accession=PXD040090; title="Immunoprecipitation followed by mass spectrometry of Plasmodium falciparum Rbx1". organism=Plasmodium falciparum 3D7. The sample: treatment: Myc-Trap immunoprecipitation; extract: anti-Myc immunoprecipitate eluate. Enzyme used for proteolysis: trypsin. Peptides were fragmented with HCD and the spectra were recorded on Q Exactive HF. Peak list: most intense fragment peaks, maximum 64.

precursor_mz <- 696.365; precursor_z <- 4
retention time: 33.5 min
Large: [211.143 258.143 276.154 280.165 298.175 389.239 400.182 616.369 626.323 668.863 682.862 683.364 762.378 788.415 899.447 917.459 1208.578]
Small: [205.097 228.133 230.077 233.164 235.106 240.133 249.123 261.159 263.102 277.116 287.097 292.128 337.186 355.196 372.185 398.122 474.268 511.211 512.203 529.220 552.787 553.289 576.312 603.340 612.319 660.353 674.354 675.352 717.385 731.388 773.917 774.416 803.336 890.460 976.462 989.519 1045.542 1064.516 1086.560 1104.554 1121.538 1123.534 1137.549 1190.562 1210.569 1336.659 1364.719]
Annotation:
* 205.097 = int. GF
* 211.143 = b2-17
* 228.133 = int. NL
* 230.077 = int. DN
* 233.164 = int. FI-28
* 235.106 = int. DF-28
* 249.123 = int. FE-28
* 258.143 = y2-18
* 261.159 = int. FI
* 263.102 = int. DF
* 276.154 = y2
* 277.116 = int. FE
* 280.165 = int. PIS-18
* 287.097 = int. GDN
* 292.128 = int. YQ
* 298.175 = int. PIS
* 355.196 = int. PISG
* 389.239 = y3
* 400.182 = int. GDNL
* 552.787 = b10^2
* 553.289 = b10^2 M+1
* 576.312 = b5
* 616.369 = y5
* 626.323 = b11^2
* 674.354 = y18^3
* 682.862 = b12^2
* 683.364 = b12^2 M+1
* 731.388 = y6
* 762.378 = b7
* 788.415 = y7
* 890.460 = b8
* 899.447 = y8-18
* 917.459 = y8
* 1064.516 = y9
* 1086.560 = b10-18
* 1104.554 = b10
* 1121.538 = y10
* 1190.562 = y11-18
* 1208.578 = y11
* 1364.719 = b12
Interpretation: KVGYQADKVDFIPISGFEGDNLIEK, 99%
Intensity explained: 73%
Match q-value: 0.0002
From protein: Elongation factor 1-alpha (PF3D7_1357000, Q8I0P6)
Position in protein: 178-202
Taxon: Plasmodium falciparum
Neutral mass: 2781.431 Da